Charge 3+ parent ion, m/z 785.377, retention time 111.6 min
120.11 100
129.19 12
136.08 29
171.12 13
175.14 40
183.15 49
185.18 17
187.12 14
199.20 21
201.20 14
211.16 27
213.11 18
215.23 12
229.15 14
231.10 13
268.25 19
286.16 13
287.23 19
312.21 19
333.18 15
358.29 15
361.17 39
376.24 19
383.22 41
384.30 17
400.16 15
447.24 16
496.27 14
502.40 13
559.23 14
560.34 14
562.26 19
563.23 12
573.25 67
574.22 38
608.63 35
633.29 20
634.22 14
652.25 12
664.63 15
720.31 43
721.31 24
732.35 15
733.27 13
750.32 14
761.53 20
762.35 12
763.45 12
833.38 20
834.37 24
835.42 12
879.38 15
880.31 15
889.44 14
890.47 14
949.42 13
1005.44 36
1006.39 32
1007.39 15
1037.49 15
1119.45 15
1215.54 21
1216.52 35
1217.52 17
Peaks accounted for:
immonium F: 120.11
y5+: 573.25
y6+: 720.31
y1+: 175.14
y3+: 361.17
y9+: 1005.44
y11++: 608.63
immonium Y: 136.08
y6+ M+1: 721.31
y11+: 1215.54
b6-H2O+: 633.29
y7+: 833.38
b14++: 761.53
y5++: 287.23
b2-H2O+: 213.11
b4-H2O+: 447.24
b7-H2O+: 732.35
b8+: 879.38
b7+: 750.32
b2+: 231.10
Proposed peptide: ETYADAVEFLPLGDLFPDADR
Probability: 99%
PTMs: none | Elemental formula: C107H156N24O36 | Monoisotopic mass: 2353.1114 Da | Intensity explained: 43% | Cleavages seen: 10 of 20 | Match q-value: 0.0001 | Observed mass: 2353.109 Da

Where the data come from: The specimen is from Salmonella phage SPN3US. Conditions of this sample: material: cells; medium: M9CA medium with glucose. Proteins were digested with trypsin. Spectra from Orbitrap Fusion Lumos. Fragment masses are of low resolution, good to about 0.5 m/z.